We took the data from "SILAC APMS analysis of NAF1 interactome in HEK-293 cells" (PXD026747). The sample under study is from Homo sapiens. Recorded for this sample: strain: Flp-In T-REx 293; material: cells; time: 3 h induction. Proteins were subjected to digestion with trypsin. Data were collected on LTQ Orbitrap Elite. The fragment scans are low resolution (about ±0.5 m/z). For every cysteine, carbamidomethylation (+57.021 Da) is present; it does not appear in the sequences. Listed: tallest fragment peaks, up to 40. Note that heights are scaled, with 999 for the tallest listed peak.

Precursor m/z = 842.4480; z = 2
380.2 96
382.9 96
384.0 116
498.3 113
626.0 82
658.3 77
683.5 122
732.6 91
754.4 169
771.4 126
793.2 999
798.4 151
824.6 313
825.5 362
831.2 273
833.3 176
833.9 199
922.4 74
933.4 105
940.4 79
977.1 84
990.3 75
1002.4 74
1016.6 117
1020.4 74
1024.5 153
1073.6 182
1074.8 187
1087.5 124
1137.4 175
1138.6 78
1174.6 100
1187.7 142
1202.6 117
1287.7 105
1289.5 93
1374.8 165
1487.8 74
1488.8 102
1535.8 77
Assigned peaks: 498.3 [y4] | 683.5 [y6 +NA] | 1016.6 [y9 +GYI] | 1073.6 [y10 +G] | 1202.6 [y11 +E] | 1374.8 [y13 +GD] | 1487.8 [y14 +L] | 793.2 [y15²⁺ +P] | 1087.5 [a11] | 833.3 [parent-H2O²⁺]
Leading candidate: VPLGDEGGYINASFIK[+4.0251]
Conf.: 99%
Runners-up: none
Modifications: a SILAC label on K16
Molecular formula: C77H114[2H]4N18O24
Precursor error: -0.2 ppm
Explained intensity: 36%
Backbone bonds with an ion: 8 of 15
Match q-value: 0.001
Taxon: Homo sapiens
Neutral mass: 1682.881 Da
Order not shown by the fragments: G4-D5, G8-I10, N11-A12, S13-K16